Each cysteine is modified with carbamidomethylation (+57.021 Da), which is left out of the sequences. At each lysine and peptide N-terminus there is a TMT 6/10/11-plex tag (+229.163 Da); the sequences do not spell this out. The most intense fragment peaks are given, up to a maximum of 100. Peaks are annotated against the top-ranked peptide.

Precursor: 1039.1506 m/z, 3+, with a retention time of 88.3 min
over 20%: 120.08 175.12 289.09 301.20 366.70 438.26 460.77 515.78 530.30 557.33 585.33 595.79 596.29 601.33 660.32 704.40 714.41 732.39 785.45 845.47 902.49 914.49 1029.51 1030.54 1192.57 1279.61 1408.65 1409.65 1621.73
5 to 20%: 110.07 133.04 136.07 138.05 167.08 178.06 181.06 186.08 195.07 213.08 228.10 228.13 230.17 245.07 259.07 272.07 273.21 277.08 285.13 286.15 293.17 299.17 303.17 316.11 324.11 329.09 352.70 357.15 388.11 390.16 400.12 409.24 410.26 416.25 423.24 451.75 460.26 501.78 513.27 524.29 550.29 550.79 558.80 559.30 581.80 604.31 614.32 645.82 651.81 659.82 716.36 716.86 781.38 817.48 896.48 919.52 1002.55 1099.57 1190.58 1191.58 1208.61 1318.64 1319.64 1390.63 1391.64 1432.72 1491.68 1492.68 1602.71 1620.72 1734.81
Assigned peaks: b4 = 732.39 | b3 = 585.33 | b2 = 438.26 | b5 = 845.47 | y5 = 601.33 | y8 = 914.49 | b6 = 902.49 | b7 = 1030.54 | y9 = 1029.51 | y11 = 1279.61 | y1 = 175.12 | immonium F = 120.08 | y10 = 1192.57 | y6 = 714.41 | y7 = 785.45 | b7++ = 515.78 | b4++ = 366.70 | int. QC = 289.09 | a4 = 704.40 | b8++ 13C = 596.29 | a3 = 557.33 | b1 = 301.20 | y4 = 530.30 | y12 13C = 1409.65 | b9++ 13C = 660.32 | y14-CH4SO 13C = 1621.73 | b8++ = 595.79 | y12 = 1408.65 | y13-CH4SO 13C = 1492.68 | b9++ = 659.82 | a5 = 817.48 | immonium C(cam) = 133.04 | intact tag = 230.17 | b6++ = 451.75 | b3++ = 293.17 | int. EM(+15.99) = 277.08 | b5++ = 423.24 | int. LGQ = 299.17 | y13-CH4SO = 1491.68 | int. EM(+15.99)-H2O = 259.07 | y3 = 416.25 | a2 = 410.26 | y14-CH4SO = 1620.72 | int. GQ = 186.08 | y2-NH3 = 286.15 | b8 13C = 1191.58 | int. DEA = 316.11 | b9 13C = 1319.64 | b9 = 1318.64 | y8-H2O = 896.48 | y2 = 303.17 | a7 = 1002.55 | b10++ 13C = 716.86 | a1 = 273.21 | b8 = 1190.58 | b10++ = 716.36 | immonium Y = 136.07 | y4-NH3 = 513.27 | immonium H = 110.07 | int. NL = 228.13 | int. HF = 285.13 | int. DE = 245.07 | y12-H2O = 1390.63 | int. LEM(+15.99) = 390.16
Top hit: AHFFLGQCQLEM(+15.99)ESYDEAIANLQR
Match confidence: confident, 99%
Formula: C133[13C]4H208N35[15N]O43S2 | Calculated mass: 3114.4742 Da | Intensity explained: 82% | Species: Mus musculus

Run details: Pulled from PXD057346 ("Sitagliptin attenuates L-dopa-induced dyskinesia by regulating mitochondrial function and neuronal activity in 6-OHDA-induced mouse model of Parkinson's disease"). Organism of origin: Mus musculus. The sample: run type: fraction series; material: striatum; mixed conditions: vehicle + L-dopa and sitagliptin + L-dopa; fraction: fraction 03. Proteins were digested with trypsin. For these measurements the instrument was Orbitrap Exploris 240 and fragmentation was done by HCD.